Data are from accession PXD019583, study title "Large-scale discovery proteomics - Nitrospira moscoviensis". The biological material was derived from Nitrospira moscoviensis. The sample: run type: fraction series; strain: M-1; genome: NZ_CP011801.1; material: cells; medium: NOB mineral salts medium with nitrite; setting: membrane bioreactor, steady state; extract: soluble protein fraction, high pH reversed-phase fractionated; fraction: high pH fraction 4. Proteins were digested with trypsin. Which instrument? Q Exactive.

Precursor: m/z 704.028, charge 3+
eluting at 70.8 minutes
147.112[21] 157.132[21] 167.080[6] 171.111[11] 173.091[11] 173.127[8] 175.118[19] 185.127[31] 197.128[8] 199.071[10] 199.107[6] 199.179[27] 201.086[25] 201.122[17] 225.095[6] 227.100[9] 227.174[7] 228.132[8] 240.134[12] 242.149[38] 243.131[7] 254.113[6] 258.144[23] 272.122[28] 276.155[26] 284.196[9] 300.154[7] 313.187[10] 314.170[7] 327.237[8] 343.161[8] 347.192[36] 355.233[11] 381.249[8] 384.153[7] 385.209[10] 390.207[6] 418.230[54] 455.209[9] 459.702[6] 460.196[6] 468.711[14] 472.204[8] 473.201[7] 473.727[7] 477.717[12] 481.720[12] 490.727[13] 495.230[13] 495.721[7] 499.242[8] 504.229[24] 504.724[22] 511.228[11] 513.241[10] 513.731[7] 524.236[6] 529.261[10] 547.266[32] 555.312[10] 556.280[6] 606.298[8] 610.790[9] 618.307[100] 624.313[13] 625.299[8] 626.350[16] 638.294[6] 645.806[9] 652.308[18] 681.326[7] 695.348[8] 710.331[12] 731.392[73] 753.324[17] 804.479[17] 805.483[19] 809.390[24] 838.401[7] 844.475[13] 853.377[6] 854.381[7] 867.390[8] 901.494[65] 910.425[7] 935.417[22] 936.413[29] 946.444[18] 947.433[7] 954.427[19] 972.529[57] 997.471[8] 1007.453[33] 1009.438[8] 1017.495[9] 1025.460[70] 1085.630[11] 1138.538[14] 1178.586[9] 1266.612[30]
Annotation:
  147.112 y1
  276.155 y2
  347.192 y3
  418.230 y4
  547.266 y5
  618.307 y6
  731.392 y7
  844.475 y8
  901.494 y9
  972.529 y10
  1085.630 y11
  652.308 b7
  853.377 b9
  954.427 b10
  477.717 b10^2+
  1025.460 b11
  513.241 b11^2+
  1138.538 b12
  1266.612 b14
  258.144 y2-18
  529.261 y5-18
  384.153 b5-18
  936.413 b10-18
  468.711 b10-18^2+
  1007.453 b11-18
  504.229 b11-18^2+
  504.724 b11-17^2+
  625.299 b14-17^2+
  838.401 b18-17^2+
  997.471 a11
  157.132 internal AI-28
  171.111 internal GI
  173.091 internal TA
  185.127 internal AI
  199.179 internal IL-28
  201.086 internal EA
  227.174 internal IL
  242.149 internal IAG
  254.113 internal AEA-18
  272.122 internal AEA
  284.196 internal GIL
  313.187 internal AIAG
  314.170 internal EAI
  343.161 internal AEAA
  355.233 internal IAGI
  385.209 internal LAEA
  854.381 b9 M+1
Assignment: GGSEAIHSNTAIAGILAEAAEK
Assignment confidence: 0.99
Calculated mass: 2109.0702 Da
Backbone bonds with an ion: 14 of 21
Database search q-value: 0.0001
Source protein: Gamma-glutamyl phosphate reductase (proA, A0A0K2GFW8)
Protein positions: 168-189
Observed mass: 2109.062 Da
Stretches of unproven order: G1-H7, S8-N9